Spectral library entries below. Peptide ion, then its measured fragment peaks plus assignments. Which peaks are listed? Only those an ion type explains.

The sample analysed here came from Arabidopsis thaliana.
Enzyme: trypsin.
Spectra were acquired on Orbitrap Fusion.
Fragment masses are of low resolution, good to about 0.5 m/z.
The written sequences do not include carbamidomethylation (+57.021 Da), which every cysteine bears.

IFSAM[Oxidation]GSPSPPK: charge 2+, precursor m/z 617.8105
    [129.02] 19 [y1-H2O]
    [130.04] 19 [y1-NH3]
    [227.11] 17 [y2-NH3]
    [233.16] 63 [a2]
    [243.14] 58 [b2-H2O]
    [261.15] 31 [b2]
    [341.17] 100 [y3]
    [444.26] 29 [y9++]
    [525.24] 39 [y5]
    [609.12] 24 [prec-H2O++]
    [669.39] 47 [y7]
    [816.38] 51 [y8]
    [887.49] 41 [y9]
    [974.53] 94 [y10]
    [975.53] 51 [y10 13C]
Confidence in the match: 99%

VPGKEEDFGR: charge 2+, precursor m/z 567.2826
    [169.16] 4 [a2]
    [232.18] 3 [y2]
    [379.17] 15 [y3]
    [440.79] 9 [y7++]
    [469.43] 12 [y8++]
    [509.19] 8 [y9-H2O++ or y9-NH3++]
    [517.95] 100 [y9++]
    [558.34] 3 [prec-H2O++]
    [734.39] 4 [y6-H2O]
    [752.28] 29 [y6]
    [753.32] 13 [y6 13C]
    [880.34] 5 [y7]
    [937.49] 36 [y8]
    [938.40] 19 [y8 13C]
    [1034.52] 8 [y9]
    [1035.49] 5 [y9 13C]
Confidence in the match: 99%